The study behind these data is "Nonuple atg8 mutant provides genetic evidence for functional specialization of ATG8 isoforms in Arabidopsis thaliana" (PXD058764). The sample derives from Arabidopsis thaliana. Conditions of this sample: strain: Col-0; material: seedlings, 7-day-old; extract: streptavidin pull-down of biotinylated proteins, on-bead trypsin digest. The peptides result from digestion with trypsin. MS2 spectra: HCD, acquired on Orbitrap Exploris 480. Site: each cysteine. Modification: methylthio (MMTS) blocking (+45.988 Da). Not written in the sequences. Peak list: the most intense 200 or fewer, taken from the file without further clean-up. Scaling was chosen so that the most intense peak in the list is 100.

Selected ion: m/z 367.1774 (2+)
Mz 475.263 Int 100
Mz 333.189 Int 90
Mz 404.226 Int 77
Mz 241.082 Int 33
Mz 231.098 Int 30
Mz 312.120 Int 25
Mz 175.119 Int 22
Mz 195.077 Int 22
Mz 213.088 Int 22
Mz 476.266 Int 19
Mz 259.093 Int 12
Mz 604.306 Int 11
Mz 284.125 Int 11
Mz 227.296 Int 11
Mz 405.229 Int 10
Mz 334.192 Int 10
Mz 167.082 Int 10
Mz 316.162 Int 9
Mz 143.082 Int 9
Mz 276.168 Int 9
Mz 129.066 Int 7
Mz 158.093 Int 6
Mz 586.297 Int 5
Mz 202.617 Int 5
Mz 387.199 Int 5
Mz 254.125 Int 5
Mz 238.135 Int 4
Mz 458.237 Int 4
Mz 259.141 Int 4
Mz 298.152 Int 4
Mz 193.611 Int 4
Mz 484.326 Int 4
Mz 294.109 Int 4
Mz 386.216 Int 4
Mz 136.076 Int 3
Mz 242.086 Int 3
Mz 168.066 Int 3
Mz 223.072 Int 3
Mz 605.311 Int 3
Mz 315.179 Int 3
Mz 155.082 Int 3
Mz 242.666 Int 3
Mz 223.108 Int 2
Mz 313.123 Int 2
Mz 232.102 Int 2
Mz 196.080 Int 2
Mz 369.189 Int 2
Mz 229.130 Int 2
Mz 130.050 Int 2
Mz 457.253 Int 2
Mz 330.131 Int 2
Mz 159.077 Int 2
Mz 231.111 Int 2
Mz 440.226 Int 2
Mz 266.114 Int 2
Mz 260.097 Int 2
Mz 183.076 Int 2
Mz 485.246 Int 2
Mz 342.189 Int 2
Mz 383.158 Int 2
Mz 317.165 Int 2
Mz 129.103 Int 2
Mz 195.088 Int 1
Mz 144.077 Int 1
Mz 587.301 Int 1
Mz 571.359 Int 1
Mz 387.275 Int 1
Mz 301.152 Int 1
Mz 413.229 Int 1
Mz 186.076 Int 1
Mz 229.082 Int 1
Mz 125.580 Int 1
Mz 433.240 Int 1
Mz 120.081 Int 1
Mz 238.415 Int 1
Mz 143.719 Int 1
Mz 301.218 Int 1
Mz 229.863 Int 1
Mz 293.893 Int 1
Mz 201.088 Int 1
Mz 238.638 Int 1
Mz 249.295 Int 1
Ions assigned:
y(5): 475.263
y(3): 333.189
y(4): 404.226
b(2)-18: 241.082
a(2): 231.098
b(3)-18: 312.120
y(1): 175.119
y(5) isotope: 476.266
b(2): 259.093
y(6): 604.306
y(4) isotope: 405.229
y(3) isotope: 334.192
y(3)-17: 316.162
int(AA): 143.082
y(2): 276.168
int(AG): 129.066
y(1)-17: 158.093
y(6)-18: 586.297
y(4)^2: 202.617
y(4)-17: 387.199
y(5)^2: 238.135
y(5)-17: 458.237
y(2)-17: 259.141
y(4)-18^2: 193.611
y(4)-18: 386.216
b(2)-18 isotope: 242.086
y(6) isotope: 605.311
y(3)-18: 315.179
b(3)-18 isotope: 313.123
a(2) isotope: 232.102
y(5)-18^2: 229.130
y(5)-18: 457.253
b(3): 330.131
int(GT): 159.077
b(2) isotope: 260.097
int(EA-18): 183.076
b(4)-18: 383.158
y(3)-17 isotope: 317.165
y(6)-18 isotope: 587.301
int(AAGT): 301.152
int(EA): 201.088
y(5)^2 isotope: 238.638
Best match: EEAAGTR
Confidence: very strong
Could also be: nothing close
PTMs: none | Calculated mass: 732.3402 Da | Mass error: +0.0 ppm | Bonds covered: 6 of 6 | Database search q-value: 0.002 | Cleavage: one end was not made by the enzyme